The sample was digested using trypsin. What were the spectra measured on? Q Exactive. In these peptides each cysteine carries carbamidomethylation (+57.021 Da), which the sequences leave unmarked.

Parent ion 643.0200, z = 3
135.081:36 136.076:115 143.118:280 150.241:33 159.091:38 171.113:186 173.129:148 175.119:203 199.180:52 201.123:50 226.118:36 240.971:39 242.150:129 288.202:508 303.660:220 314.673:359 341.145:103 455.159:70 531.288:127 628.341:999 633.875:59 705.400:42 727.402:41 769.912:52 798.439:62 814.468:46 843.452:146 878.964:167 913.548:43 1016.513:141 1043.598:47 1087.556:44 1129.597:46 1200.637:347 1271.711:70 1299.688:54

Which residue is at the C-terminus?
That is arginine (R).

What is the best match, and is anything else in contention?
GIAFEGVRDALAVPGADLR [secure, 99%]

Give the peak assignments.
175.119 -> y1+, 288.202 -> y2+, 531.288 -> y5+, 628.341 -> y6+, 314.673 -> y6++, 727.402 -> y7+, 798.439 -> y8+, 705.400 -> y14++, 769.912 -> y15++, 843.452 -> y16++, 878.964 -> y17++, 171.113 -> b2+, 242.150 -> b3+, 1016.513 -> b10+, 1129.597 -> b11+, 1200.637 -> b12+, 1299.688 -> b13+, 143.118 -> a2+, 1271.711 -> a13+, 226.118 -> internal PGA, 341.145 -> internal PGAD

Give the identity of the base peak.
The peak at m/z 628.341 comes from y6+, that is, the last 6 residues (PGADLR), charge 1+.

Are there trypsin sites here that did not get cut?
1; cleavage was missed after R8.

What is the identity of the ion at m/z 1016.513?
m/z 1016.513 is labelled b10+, which refers to the first 10 residues (GIAFEGVRDA), charge 1+.